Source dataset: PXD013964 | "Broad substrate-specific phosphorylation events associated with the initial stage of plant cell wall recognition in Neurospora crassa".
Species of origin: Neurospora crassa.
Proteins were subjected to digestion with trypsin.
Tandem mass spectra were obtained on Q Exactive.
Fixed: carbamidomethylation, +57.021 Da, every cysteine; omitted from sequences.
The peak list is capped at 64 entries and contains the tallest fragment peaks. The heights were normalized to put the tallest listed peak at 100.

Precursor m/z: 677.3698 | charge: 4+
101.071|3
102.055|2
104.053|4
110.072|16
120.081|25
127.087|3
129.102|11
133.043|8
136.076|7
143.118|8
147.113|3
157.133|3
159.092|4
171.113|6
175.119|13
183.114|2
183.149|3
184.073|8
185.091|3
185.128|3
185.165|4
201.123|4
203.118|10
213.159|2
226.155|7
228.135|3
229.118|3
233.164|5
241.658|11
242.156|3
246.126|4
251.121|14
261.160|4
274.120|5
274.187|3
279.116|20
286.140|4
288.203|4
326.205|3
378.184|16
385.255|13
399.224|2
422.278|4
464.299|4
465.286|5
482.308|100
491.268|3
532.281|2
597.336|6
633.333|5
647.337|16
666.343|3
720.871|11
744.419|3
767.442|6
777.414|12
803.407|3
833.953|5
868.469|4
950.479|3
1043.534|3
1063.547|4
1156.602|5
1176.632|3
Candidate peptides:
#1 FMVLPKPDDLHFLLCIGLDPPLR (99%)
Modified residues: only the fixed ones; Formula: C127H200N30O31S2; Error: +2.4 ppm; Matched intensity: 77%; Source protein: FACT complex subunit ctc-1 (ctc-1, Q7RWW0); Location: 274-296; Protein's organism: Neurospora crassa; Order not shown by the fragments: F1-M2, P5-L10, C15-I16, G17-L18
Explained peaks: M immonium 104.053; H immonium 110.072; F immonium 120.081; C(cam) immonium 133.043; int IG-28 143.118; int IG 171.113; y1 175.119; int VL-28 185.165; int DL-28 201.123; int VL 213.159; int PK 226.155; int DL 229.118; int FL-28 233.164; y4^2+ 241.658; int LC-28 246.126; a2 251.121; int FL 261.160; int LC 274.120; b2 279.116; int GLD 286.140; y2 288.203; b3 378.184; y3 385.255; int IGLD 399.224; y4-18 464.299; y4-17 465.286; y4 482.308; b4 491.268; y5 597.336; b11^2+ 647.337; int PKPDDL 666.343; b12^2+ 720.871; y7 767.442; b13^2+ 777.414; b14^2+ 833.953; b10 1156.602